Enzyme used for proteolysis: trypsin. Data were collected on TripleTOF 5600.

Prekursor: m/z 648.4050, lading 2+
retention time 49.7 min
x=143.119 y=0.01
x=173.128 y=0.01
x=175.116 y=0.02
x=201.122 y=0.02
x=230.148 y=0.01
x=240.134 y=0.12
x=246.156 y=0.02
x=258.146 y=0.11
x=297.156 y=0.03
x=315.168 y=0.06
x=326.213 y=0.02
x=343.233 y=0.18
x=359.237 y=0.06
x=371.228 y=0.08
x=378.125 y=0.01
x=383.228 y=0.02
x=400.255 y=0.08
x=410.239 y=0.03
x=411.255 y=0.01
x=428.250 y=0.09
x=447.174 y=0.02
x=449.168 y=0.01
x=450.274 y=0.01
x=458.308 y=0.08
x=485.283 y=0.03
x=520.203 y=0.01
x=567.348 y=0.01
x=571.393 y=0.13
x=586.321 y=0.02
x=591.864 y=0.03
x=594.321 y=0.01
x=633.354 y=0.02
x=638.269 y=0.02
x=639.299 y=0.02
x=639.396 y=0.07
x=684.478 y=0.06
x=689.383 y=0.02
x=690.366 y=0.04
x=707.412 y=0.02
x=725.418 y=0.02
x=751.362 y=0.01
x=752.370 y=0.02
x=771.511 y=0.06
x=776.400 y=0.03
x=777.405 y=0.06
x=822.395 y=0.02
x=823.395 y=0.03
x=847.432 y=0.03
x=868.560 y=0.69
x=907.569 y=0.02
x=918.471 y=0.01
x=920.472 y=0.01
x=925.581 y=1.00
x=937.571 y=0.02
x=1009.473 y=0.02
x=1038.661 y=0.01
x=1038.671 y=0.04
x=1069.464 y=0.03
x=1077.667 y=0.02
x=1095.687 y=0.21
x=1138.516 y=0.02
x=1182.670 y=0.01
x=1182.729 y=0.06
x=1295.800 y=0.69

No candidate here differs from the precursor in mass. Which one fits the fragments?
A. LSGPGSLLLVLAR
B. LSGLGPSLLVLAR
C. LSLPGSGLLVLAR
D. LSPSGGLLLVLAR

B, which is LSGLGPSLLVLAR.

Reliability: very strong
Peak assignments: a2 173.128, y1 175.116, b2 201.122, a3 230.148, b3-H2O 240.134, y2 246.156, b3 258.146, int. SGLG 315.168, a4 343.233, y3 359.237, b4 371.228, a5 400.255, b5-H2O 410.239, int. PSLL 411.255, b5 428.250, y4 458.308, y5 571.393, y12++ 591.864, b7-H2O 594.321, p-H2O++ 639.396, y6 684.478, b8-H2O 707.412, b8 725.418, y7 771.511, y8 868.560, y9-H2O 907.569, y9 925.581, b10 937.571, y10 1038.671, y11-H2O 1077.667, y11 1095.687, y12 1182.729, p 1295.800